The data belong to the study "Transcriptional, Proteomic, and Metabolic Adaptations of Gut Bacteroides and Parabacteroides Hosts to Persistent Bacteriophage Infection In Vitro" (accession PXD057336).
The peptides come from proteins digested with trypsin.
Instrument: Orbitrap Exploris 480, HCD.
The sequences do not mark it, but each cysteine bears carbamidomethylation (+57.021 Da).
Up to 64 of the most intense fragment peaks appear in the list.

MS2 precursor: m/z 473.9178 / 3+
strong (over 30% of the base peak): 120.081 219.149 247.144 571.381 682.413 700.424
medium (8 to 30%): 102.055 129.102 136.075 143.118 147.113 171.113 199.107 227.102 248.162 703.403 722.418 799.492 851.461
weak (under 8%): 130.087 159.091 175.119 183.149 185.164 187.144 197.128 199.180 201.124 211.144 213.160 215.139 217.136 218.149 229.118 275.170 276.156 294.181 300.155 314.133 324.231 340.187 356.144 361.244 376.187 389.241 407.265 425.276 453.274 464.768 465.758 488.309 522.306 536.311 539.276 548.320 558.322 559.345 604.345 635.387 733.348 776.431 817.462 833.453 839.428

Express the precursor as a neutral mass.
From (m/z − 1.00728) × 3 we get 1418.732 Da.

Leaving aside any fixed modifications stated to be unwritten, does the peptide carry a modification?
No, none.

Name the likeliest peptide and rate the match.
GLATPEEYAVLEK, confident, 99%

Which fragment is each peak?
  147.113 y1
  276.156 y2
  389.241 y3
  488.309 y4
  559.345 y5
  722.418 y6
  851.461 y7
  539.276 y9^2
  171.113 b2
  129.102 y1-18
  130.087 y1-17
  833.453 y7-18
  143.118 a2
  102.055 imm(E)
  136.075 imm(Y)
Probably mixed in: FVEPLITK, charge 2, m/z 473.78; its peaks: b2 247.144, y2 248.162, y3 361.244, b3 376.187, y5 571.381, y6 700.424, y7 799.492